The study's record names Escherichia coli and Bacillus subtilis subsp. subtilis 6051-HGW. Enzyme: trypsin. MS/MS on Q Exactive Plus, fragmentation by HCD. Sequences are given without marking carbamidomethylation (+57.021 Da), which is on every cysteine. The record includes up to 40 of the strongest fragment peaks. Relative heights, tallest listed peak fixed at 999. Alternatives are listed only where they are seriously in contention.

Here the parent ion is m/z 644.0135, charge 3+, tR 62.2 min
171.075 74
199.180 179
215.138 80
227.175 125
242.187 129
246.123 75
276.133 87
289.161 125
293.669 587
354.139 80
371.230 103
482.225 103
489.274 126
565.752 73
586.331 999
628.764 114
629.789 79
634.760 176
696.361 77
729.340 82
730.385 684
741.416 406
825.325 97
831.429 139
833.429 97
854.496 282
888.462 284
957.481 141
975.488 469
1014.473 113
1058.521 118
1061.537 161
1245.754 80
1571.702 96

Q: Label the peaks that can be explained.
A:
289.161,y2
489.274,y4
586.331,y5
293.669,y5²⁺
730.385,y7
831.429,y8
888.462,y9
975.488,y10
242.187,b2
371.230,b3
741.416,b7
854.496,b8
957.481,y10-H2O
1058.521,y11-H2O
199.180,int(LL-CO)
215.138,int(LT)
227.175,int(LL)

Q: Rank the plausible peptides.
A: {"LKEAEGLLTSGTSGPSINR": "almost certain, 99%"}